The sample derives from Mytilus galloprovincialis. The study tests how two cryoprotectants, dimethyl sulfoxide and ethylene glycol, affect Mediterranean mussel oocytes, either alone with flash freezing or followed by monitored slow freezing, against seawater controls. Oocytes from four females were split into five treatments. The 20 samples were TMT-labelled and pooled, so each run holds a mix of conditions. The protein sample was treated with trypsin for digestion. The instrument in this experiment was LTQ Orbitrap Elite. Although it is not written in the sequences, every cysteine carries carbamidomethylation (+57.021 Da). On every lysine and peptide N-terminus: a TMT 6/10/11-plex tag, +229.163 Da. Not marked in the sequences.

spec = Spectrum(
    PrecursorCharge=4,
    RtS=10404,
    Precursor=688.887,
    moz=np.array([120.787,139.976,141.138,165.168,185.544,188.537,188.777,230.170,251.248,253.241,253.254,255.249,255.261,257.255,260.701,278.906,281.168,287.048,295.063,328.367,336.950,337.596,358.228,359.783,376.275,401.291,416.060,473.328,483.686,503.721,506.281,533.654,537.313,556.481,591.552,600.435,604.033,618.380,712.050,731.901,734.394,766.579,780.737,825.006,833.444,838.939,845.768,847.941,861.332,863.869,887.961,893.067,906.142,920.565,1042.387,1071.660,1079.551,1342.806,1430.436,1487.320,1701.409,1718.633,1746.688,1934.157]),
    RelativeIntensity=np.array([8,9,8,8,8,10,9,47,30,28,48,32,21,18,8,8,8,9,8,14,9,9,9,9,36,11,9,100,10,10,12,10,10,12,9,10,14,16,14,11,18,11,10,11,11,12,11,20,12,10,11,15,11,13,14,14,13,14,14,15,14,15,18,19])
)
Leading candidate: FELDKNQEMTMLLDIPK
Assignment confidence: 0.90
Chemical formula: C115[13C]12H209N24[15N]3O35S2; Monoisotopic mass: 2751.5159 Da; Precursor neutral mass: 2751.519 Da
Fragment ions:
230.170 whole tag
376.275 y1
473.328 y2
506.281 b2
731.901 b8^2
734.394 b4
838.939 b10-H2O^2
847.941 b10^2